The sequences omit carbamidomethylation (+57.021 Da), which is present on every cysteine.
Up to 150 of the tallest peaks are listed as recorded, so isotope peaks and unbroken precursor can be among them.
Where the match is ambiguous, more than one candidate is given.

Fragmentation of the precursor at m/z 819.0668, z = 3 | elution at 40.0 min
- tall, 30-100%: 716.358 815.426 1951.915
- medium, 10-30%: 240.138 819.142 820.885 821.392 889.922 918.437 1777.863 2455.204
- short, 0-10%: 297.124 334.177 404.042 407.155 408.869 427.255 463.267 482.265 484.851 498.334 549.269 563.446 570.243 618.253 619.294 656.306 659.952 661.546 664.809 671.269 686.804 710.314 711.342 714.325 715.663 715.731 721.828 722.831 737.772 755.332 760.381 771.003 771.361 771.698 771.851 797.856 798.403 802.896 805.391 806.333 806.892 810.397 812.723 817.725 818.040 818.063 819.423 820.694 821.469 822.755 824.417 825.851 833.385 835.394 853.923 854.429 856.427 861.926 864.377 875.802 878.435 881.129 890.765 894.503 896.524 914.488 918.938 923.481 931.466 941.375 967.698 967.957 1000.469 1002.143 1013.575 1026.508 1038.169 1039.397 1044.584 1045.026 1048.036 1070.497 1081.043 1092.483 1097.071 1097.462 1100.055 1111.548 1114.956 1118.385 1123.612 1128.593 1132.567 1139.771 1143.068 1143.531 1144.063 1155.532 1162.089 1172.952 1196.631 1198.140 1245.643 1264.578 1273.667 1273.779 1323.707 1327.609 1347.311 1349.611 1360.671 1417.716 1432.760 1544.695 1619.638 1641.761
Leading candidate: VASFVSSGPDGSTLDVVVPADANTK + a sodium ion in place of a proton (+21.982 Da) (site open), low
Precursor neutral mass: 2454.179 Da
What each peak is: 619.294 y6, 716.358 y7, 815.426 y8, 914.488 y9, 1013.575 y10, 1128.593 y11, 1777.863 y18, 1951.915 y20, 1143.068 y23^2+, 1327.609 b14, 798.403 y8-NH3, 1111.548 y11-NH3, 967.957 y20-NH3^2+, 240.138 b3-H2O, 2455.204 p, 334.177 internal SFV, 427.255 internal LDVV

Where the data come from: Material from Chlamydomonas reinhardtii was analysed. Sample details: material: purified mitochondria; extract: immunoprecipitation eluate. The proteins were cleaved with trypsin. Source instrument: Q Exactive.